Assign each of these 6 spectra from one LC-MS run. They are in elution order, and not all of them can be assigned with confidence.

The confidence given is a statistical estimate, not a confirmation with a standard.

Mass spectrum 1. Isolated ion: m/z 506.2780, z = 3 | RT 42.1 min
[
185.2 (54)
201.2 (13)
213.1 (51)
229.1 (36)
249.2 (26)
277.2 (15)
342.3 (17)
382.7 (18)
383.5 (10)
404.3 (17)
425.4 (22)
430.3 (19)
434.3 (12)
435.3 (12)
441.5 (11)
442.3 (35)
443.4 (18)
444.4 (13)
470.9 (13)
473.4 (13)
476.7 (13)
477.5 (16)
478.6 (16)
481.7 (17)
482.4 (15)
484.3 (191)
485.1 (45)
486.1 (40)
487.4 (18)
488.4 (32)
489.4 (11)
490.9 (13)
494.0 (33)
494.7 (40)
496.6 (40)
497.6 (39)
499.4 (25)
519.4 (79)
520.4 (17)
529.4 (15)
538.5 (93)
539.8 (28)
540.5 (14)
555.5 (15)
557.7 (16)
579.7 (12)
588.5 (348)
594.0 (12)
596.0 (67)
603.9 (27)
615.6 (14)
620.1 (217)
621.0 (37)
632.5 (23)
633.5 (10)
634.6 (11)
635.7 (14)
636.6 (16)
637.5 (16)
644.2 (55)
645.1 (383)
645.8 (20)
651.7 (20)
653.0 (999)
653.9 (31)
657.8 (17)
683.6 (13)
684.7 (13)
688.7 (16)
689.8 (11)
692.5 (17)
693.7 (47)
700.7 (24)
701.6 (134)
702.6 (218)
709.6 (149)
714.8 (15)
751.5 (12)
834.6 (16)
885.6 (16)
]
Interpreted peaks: 519.4 y5, 632.5 y6, 538.5 y10++, 596.0 y11++, 653.0 y12++, 709.6 y13++, 213.1 b2, 442.3 b4, 229.1 y2-NH3, 702.6 y7-NH3, 185.2 a2, 520.4 y5 iso1, 633.5 y6 iso1
Peptide matches:
  VLNDIKDSIN[Deamidated]GTVK - 0.98
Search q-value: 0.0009
Protein's organism: Clostridioides difficile

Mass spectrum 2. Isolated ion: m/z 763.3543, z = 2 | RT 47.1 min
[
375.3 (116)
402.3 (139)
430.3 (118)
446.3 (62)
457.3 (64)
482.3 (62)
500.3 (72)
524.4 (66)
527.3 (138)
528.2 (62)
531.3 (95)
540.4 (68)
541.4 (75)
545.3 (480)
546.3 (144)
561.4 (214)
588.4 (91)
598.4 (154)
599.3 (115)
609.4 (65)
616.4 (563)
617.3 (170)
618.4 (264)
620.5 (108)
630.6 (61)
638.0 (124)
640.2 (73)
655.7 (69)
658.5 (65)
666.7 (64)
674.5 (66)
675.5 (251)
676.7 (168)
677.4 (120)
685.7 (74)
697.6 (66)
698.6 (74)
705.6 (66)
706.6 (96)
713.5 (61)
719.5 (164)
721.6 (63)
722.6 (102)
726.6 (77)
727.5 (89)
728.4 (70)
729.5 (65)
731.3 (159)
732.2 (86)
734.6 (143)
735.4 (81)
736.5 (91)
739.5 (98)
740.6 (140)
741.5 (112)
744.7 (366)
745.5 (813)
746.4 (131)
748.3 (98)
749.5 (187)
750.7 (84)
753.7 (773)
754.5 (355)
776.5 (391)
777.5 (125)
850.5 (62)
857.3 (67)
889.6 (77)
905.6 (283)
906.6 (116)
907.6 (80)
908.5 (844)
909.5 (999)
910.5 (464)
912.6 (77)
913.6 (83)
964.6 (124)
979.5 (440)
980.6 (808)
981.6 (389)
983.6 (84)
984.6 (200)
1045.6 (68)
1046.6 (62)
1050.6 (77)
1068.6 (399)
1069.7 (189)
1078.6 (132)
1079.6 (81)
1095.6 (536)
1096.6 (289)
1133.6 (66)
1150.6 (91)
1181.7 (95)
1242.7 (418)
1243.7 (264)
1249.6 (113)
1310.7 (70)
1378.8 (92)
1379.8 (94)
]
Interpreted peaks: 375.3 y3, 561.4 y5, 675.5 y6, 909.5 y8, 980.6 y9, 1095.6 y10, 1242.7 y11, 734.6 y13++, 430.3 b4, 545.3 b5, 616.4 b6, 850.5 b8, 964.6 b9, 1150.6 b11, 1249.6 b12, 1378.8 b13, 658.5 y6-NH3, 1078.6 y10-NH3, 527.3 b5-H2O, 598.4 b6-H2O, 1133.6 b11-NH3, 402.3 a4, 588.4 a6, 753.7 p-H2O++, 546.3 b5 iso1, 617.3 b6 iso1, 910.5 y8 iso1, 981.6 y9 iso1, 1079.6 y10-NH3 iso1, 1096.6 y10 iso1, 1243.7 y11 iso1, 1379.8 b13 iso1
Peptide matches:
  GPQFDAFSNGEVEK at M+1 - 0.99
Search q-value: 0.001
Protein's organism: Clostridioides difficile

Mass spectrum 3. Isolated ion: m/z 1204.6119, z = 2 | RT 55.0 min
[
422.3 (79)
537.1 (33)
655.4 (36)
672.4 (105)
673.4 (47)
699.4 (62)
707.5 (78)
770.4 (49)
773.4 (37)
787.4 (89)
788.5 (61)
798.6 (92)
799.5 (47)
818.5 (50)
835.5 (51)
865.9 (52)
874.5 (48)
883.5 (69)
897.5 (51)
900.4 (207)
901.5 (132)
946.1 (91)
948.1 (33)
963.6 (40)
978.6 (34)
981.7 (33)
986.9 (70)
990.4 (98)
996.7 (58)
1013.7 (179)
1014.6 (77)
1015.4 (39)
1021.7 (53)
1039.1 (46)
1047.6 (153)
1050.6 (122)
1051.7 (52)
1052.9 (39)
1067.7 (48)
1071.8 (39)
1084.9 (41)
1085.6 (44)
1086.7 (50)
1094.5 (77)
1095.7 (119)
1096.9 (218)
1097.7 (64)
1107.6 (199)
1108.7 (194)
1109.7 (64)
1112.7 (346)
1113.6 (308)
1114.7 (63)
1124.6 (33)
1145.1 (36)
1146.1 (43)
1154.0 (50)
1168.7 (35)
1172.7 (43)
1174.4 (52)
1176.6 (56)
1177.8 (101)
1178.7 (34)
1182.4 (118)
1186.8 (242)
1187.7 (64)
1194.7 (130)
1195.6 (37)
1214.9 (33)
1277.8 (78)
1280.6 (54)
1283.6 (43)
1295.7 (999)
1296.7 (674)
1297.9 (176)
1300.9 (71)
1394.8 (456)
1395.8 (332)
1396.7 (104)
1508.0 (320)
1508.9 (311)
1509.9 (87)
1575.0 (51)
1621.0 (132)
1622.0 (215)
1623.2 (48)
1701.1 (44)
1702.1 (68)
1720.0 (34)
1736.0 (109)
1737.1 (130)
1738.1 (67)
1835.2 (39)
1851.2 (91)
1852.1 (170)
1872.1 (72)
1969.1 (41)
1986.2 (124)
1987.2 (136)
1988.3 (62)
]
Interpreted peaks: 422.3 y4, 707.5 y7, 835.5 y8, 963.6 y9, 1050.6 y10, 1107.6 y11, 1194.7 y12, 1295.7 y13, 1394.8 y14, 1508.0 y15, 1621.0 y16, 1736.0 y17, 1851.2 y18, 990.4 y19++, 1096.9 y21++, 672.4 b6, 787.4 b7, 900.4 b8, 1013.7 b9, 1112.7 b10, 1300.9 b12, 1986.2 b19, 818.5 y8-NH3, 1176.6 y12-H2O, 1277.8 y13-H2O, 655.4 b6-NH3, 770.4 b7-NH3, 883.5 b8-NH3, 996.7 b9-NH3, 1095.7 b10-NH3, 1969.1 b19-NH3, 1084.9 a10, 673.4 b6 iso1, 901.5 b8 iso1, 1014.6 b9 iso1, 1051.7 y10 iso1, 1113.6 b10 iso1, 1195.6 y12 iso1, 1296.7 y13 iso1, 1395.8 y14 iso1, 1508.9 y15 iso1, 1737.1 y17 iso1, 1987.2 b19 iso1
Peptide matches:
  TNVNKDDILVTSGSQQGLDFAGK at M+1 - 0.55
  TNVN[Deamidated]KDDILVTSGSQQGLDFAGK - 0.40
  TN[Deamidated]VNKDDILVTSGSQQGLDFAGK - 0.05
Protein's organism: Clostridioides difficile

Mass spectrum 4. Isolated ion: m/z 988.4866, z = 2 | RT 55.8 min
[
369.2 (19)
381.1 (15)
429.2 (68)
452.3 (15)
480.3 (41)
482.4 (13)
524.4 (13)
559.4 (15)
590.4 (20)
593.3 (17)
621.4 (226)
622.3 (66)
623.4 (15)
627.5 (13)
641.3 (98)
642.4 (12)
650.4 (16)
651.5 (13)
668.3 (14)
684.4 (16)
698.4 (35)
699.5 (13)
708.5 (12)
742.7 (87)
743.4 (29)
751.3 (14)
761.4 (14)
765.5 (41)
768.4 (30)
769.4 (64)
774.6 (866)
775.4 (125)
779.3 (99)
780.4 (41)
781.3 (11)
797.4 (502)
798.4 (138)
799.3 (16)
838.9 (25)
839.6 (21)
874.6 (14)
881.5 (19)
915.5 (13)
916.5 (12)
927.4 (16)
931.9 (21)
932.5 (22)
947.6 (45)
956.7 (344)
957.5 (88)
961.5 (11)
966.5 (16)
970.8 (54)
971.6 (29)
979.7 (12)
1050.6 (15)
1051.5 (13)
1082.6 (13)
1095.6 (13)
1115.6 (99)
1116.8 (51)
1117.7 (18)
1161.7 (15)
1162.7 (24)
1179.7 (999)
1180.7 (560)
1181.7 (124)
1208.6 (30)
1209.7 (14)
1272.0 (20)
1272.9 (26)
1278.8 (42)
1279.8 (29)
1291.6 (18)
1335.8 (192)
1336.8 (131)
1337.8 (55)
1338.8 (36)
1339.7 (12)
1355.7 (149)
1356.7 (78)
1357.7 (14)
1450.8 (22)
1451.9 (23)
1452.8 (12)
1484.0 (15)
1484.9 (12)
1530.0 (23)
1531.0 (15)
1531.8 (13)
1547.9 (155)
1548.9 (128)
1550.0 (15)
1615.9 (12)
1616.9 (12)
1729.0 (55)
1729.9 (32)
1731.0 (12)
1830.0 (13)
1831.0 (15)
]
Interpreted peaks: 621.4 y5, 768.4 y6, 1179.7 y10, 1278.8 y11, 1335.8 y12, 1450.8 y13, 1547.9 y14, 774.6 y14++, 838.9 y15++, 429.2 b4, 641.3 b6, 698.4 b7, 797.4 b8, 1208.6 b12, 1355.7 b13, 1729.0 b16, 1162.7 y10-NH3, 765.5 y14-H2O++, 779.3 b8-H2O, 769.4 a8, 622.3 y5 iso1, 642.4 b6 iso1, 699.5 b7 iso1, 798.4 b8 iso1, 1180.7 y10 iso1, 1209.7 b12 iso1, 1279.8 y11 iso1, 1336.8 y12 iso1, 1356.7 b13 iso1, 1451.9 y13 iso1, 1548.9 y14 iso1, 1729.9 b16 iso1
Peptide matches:
  IGEEPN[Deamidated]GVPSNLM[Oxidation]PYITK - 0.99
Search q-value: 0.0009
Protein's organism: Clostridioides difficile

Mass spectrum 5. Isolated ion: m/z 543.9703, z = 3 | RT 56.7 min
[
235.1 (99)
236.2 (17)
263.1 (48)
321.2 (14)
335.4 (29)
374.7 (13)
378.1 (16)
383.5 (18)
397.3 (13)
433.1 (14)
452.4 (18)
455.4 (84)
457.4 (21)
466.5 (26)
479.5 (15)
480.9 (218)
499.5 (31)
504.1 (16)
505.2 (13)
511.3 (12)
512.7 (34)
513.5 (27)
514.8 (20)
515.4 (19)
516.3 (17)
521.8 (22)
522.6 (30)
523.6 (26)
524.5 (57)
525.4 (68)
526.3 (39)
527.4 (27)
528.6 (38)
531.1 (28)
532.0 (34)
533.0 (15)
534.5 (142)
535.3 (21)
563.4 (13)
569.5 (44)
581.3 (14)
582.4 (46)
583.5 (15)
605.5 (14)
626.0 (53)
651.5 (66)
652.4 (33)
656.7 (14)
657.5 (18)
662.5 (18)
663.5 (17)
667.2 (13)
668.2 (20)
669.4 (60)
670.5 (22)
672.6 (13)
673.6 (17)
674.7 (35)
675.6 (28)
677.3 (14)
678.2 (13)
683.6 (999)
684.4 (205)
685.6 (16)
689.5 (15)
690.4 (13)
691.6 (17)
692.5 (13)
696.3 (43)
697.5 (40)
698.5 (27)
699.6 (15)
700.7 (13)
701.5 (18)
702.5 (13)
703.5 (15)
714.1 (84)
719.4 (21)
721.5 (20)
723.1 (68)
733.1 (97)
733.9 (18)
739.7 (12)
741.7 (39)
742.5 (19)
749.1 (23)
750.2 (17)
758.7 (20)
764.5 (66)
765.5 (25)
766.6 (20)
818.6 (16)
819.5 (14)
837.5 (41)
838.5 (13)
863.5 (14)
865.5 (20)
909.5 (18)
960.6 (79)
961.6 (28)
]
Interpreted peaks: 764.5 y6, 960.6 y8, 524.5 y9++, 723.1 y13++, 582.4 b6, 669.4 b7, 335.4 b7++, 714.1 y13-H2O++, 733.1 b14-H2O++, 480.9 y8++ or b10-H2O++, 583.5 b6 iso1, 670.5 b7 iso1, 765.5 y6 iso1
Peptide matches:
  IAVVQASPVIM[Oxidation]DLEK at M+1 - 0.99
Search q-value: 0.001
Protein's organism: Clostridioides difficile

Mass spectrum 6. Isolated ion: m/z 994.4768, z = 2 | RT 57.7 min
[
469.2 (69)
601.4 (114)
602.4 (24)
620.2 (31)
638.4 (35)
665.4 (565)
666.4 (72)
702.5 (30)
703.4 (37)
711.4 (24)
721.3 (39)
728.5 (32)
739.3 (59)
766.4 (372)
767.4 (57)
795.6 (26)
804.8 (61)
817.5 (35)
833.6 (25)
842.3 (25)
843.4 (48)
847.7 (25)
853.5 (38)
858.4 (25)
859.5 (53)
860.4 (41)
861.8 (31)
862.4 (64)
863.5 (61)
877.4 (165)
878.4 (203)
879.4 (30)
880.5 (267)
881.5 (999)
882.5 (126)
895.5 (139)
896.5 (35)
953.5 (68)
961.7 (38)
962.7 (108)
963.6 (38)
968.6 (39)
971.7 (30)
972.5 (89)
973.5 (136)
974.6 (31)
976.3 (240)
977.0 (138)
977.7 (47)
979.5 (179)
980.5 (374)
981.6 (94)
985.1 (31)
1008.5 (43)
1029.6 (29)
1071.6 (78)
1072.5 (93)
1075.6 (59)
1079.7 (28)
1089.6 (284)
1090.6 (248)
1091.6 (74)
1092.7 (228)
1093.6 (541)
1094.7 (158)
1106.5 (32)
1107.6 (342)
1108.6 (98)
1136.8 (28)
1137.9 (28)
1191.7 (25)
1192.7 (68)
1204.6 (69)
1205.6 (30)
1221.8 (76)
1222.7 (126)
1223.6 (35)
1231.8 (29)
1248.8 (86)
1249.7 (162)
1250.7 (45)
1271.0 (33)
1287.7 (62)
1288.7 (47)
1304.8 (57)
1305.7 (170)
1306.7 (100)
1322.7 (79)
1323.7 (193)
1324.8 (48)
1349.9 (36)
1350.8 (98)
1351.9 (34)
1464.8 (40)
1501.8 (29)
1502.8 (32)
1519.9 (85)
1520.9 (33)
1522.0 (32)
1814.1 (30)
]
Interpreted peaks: 469.2 y3, 665.4 y5, 766.4 y6, 881.5 y7, 980.5 y8, 1093.6 y9, 1192.7 y10, 1249.7 y11, 1350.8 y12, 1464.8 y13, 638.4 b6, 739.3 b7, 895.5 b9, 1008.5 b10, 1107.6 b11, 1222.7 b12, 1323.7 b13, 1519.9 b15, 1075.6 y9-H2O, 1231.8 y11-H2O, 620.2 b6-H2O, 721.3 b7-H2O, 877.4 b9-H2O, 878.4 b9-NH3, 1089.6 b11-H2O, 1204.6 b12-H2O, 1305.7 b13-H2O, 1501.8 b15-H2O, 1502.8 b15-NH3, 711.4 a7, 666.4 y5 iso1, 767.4 y6 iso1, 879.4 b9-NH3 iso1, 882.5 y7 iso1, 896.5 b9 iso1, 981.6 y8 iso1, 1094.7 y9 iso1, 1108.6 b11 iso1, 1223.6 b12 iso1, 1250.7 y11 iso1, 1306.7 b13-H2O iso1, 1324.8 b13 iso1, 1351.9 y12 iso1, 1520.9 b15 iso1
Peptide matches:
  TYDSGNTGVLVN[Deamidated]TPVM[Oxidation]FR - 0.98
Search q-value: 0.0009
Protein's organism: Clostridioides difficile

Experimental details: Sample species: Clostridioides difficile 630. The study establishes 15N metabolic labeling for relative protein quantification in Clostridioides difficile 630Δerm. Cytosolic proteomes of cells grown in complex medium (BHI) and two minimal media (CDMM, CDCM), harvested in late exponential and early stationary phase in biological triplicates, were spiked with a 15N-labelled heavy standard and compared with label-free quantification (NSAF, LFQ). Recorded for this sample: strain: 630Δerm; material: cells; extract: cytosolic protein fraction; medium: brain heart infusion (BHI) complex medium; time: late exponential phase; internal standard: 15N-labelled cells grown on 15N-CDCM. Digestion: trypsin. Instrument = LTQ Orbitrap Velos; fragmentation = CID. Low-resolution MS/MS; allow 0.5 m/z on fragment masses.